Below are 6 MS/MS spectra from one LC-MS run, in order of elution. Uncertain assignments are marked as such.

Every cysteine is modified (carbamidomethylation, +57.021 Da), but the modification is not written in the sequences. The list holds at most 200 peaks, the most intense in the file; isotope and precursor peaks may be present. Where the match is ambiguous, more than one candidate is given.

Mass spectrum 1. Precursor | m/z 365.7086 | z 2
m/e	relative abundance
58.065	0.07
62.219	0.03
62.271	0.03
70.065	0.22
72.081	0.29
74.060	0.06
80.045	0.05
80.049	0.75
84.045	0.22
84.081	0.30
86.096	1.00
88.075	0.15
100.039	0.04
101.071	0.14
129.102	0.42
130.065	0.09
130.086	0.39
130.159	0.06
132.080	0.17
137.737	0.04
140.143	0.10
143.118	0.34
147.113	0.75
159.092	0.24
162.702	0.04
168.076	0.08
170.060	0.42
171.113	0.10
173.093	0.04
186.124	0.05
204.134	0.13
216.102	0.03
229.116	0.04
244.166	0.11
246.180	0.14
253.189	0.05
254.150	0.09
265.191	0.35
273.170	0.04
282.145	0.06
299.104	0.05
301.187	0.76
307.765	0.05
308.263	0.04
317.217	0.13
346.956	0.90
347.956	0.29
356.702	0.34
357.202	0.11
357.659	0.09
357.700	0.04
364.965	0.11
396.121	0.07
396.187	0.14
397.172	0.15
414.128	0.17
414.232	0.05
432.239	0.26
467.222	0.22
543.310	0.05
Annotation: none
Match: no peptide assigned

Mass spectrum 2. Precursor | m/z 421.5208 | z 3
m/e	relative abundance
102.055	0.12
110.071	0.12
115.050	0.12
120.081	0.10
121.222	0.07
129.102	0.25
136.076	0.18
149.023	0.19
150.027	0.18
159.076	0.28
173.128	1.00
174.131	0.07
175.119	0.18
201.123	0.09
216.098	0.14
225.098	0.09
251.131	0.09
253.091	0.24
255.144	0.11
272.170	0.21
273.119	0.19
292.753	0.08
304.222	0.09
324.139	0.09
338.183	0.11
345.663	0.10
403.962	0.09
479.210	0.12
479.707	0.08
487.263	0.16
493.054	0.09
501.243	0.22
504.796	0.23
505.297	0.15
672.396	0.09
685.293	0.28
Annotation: none
Match: none found

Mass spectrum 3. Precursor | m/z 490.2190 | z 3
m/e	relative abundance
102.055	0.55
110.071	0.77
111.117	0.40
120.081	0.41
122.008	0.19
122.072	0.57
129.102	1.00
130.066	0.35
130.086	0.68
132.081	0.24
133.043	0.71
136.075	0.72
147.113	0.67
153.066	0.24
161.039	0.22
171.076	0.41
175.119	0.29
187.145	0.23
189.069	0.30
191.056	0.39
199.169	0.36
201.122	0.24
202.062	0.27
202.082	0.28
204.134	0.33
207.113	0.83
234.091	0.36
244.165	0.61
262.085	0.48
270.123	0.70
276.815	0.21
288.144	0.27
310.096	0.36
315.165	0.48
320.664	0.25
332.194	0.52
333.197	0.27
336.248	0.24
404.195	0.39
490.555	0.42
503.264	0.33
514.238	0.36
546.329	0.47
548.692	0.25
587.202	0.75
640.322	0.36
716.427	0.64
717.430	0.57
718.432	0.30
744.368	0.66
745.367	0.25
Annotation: none
Match: no reliable match

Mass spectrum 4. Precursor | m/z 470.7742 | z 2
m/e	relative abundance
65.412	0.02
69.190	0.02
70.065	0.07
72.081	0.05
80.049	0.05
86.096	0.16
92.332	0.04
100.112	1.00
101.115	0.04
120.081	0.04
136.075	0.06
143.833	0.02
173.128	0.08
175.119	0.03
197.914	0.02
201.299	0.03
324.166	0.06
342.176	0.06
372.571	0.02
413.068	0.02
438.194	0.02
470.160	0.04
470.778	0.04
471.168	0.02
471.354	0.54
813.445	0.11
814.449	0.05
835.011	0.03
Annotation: none
Match: unknown

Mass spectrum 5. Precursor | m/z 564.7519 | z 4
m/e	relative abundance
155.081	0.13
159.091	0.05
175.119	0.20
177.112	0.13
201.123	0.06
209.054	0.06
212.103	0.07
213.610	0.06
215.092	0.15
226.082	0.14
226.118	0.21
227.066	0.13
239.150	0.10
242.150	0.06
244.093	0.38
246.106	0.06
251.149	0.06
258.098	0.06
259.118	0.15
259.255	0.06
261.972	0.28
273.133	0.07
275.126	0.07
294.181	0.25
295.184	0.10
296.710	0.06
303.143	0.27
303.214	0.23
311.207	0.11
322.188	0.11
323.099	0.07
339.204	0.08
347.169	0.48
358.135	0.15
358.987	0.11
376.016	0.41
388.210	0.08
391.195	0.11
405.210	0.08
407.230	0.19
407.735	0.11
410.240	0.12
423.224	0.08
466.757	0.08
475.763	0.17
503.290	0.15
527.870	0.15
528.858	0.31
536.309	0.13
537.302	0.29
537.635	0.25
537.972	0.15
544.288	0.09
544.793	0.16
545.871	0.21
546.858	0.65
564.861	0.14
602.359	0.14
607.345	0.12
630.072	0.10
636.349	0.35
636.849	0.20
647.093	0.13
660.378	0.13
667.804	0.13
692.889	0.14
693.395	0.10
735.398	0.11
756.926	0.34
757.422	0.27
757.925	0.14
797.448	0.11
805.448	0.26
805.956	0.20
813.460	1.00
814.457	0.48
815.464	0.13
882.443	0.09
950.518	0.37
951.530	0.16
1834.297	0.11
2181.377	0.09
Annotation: none
Match: not identified
Part of the spectrum fits: SGTM[+15.9949]QALEFK, charge 2, m/z 564.27; its peaks: b3 246.106, y2 294.181, y3 423.224, y4 536.309, y5 607.345, y7 882.443

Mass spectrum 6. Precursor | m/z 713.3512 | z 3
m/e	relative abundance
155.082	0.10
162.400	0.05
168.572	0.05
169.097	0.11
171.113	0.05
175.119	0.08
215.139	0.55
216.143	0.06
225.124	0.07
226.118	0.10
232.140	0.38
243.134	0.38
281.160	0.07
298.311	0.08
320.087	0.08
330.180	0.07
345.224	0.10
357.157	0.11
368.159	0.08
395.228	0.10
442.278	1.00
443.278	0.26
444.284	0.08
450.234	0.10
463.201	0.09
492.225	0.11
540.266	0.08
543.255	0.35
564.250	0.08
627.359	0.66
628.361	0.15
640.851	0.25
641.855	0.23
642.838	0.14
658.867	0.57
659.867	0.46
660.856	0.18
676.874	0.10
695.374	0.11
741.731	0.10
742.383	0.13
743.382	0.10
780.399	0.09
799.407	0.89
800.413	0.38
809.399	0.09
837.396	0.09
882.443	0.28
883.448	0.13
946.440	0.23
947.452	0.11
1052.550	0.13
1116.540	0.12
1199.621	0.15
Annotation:
- 175.119: y1
- 232.140: y2
- 345.224: y3
- 442.278: y4
- 627.359: y6
- 742.383: y7
- 799.407: y8
- 946.440: y9
- 1116.540: y11
- 243.134: b2
- 882.443: y9-CH4SO
- 1052.550: y11-CH4SO
- 1199.621: y12-CH4SO
- 225.124: b2-H2O
- 395.228: b4-H2O
- 215.139: a2
- 155.082: GP internal
- 169.097: PA internal
- 171.113: IG internal
- 226.118: QP internal
- 357.157: GPAM internal
- 368.159: YFG internal
- 463.201: PAMY internal
- 216.143: a2 isotope
- 443.278: y4 isotope
- 444.284: y4 2nd isotope
- 628.361: y6 isotope
- 743.382: y7 isotope
- 800.413: y8 isotope
- 883.448: y9-CH4SO isotope
- 947.452: y9 isotope
Match: ELIGPAMYFGLM[+15.9949]GDGQPIGR
ID confidence: 99%
Modifications: oxidation on M12
Elemental formula: C95H148N24O28S2
Calculated mass: 2137.0336 Da

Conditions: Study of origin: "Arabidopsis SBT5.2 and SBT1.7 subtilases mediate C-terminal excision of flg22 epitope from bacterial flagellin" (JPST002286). Recorded for this sample: organism: Arabidopsis thaliana; strain: Columbia; material: native 2D gel piece of submerged culture medium; genotype: wild type; medium: B5 liquid medium with 1% sucrose; extract: in-gel Lys-C/trypsin digest. Protein digestion was performed with trypsin. Precursors were fragmented using HCD; instrument: Q Exactive.